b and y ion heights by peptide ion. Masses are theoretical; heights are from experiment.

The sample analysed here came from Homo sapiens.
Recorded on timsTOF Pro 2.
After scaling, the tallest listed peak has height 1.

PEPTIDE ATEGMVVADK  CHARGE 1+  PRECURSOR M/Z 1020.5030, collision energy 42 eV
490.20 / 0.377 b5
531.31 / 1.000 y5
589.27 / 0.651 b6
688.33 / 0.377 b7
719.38 / 0.265 y7
759.37 / 0.340 b8
848.42 / 0.419 y8
874.40 / 0.288 b9

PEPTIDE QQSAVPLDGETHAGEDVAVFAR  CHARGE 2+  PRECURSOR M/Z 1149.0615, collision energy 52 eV
415.19 / 0.676 b4
492.29 / 0.640 y4
514.26 / 0.529 b5
563.33 / 0.699 y5
662.40 / 0.713 y6
906.47 / 0.640 y8
1171.59 / 0.515 y11
1263.60 / 1.000 b12
1401.68 / 0.287 y13
1458.70 / 0.184 y14

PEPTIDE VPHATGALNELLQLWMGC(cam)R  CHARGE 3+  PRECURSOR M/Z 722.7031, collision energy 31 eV
334.19 / 0.390 b3
495.75 / 0.687 b10++
523.21 / 0.216 y4
552.30 / 0.780 b11++
608.84 / 0.407 b12++
634.33 / 0.301 b7
672.87 / 0.572 b13++
709.29 / 1.000 y5
747.41 / 0.195 b8
822.37 / 0.462 y6
861.46 / 0.153 b9
950.43 / 0.263 y7
990.50 / 0.271 b10
1063.52 / 0.407 y8
1103.58 / 0.271 b11

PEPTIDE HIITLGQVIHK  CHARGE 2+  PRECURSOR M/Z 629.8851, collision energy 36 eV
251.15 / 1.000 b2
284.17 / 0.507 y2
364.23 / 0.416 b3
397.26 / 0.609 y3
465.28 / 0.604 b4
496.32 / 0.391 y4
578.37 / 0.449 b5
635.39 / 0.048 b6
681.40 / 0.681 y6
763.45 / 0.657 b7
794.49 / 0.329 y7
862.51 / 0.256 b8
895.54 / 0.686 y8
975.60 / 0.502 b9
1008.62 / 0.420 y9
1121.70 / 0.488 y10

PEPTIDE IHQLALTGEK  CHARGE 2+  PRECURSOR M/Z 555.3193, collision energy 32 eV
333.18 / 0.409 y3
379.21 / 0.279 b3
434.22 / 1.000 y4
547.31 / 0.359 y5
563.33 / 0.293 b5
618.35 / 0.196 y6
731.43 / 0.210 y7
859.49 / 0.692 y8
963.53 / 0.167 b9
996.55 / 0.373 y9

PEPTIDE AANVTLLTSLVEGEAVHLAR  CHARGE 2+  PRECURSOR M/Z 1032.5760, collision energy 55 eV
356.19 / 0.829 b4
457.24 / 0.493 b5
496.30 / 0.622 y4
570.32 / 0.493 b6
595.37 / 0.700 y5
666.40 / 0.857 y6
683.41 / 0.450 b7
784.46 / 0.493 b8
795.45 / 0.914 y7
852.47 / 1.000 y8
981.51 / 0.900 y9
1080.58 / 0.243 y10
1280.70 / 0.322 y12
1381.74 / 0.214 y13
1494.83 / 0.171 y14

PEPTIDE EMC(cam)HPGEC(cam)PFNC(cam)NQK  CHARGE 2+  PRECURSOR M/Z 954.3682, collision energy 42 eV
421.12 / 0.629 b3
549.24 / 0.644 y4
558.18 / 0.599 b4
663.29 / 1.000 y5
841.30 / 0.553 b7
907.41 / 0.447 y7
1001.33 / 0.530 b8
1253.50 / 0.227 y10
1350.56 / 0.947 y11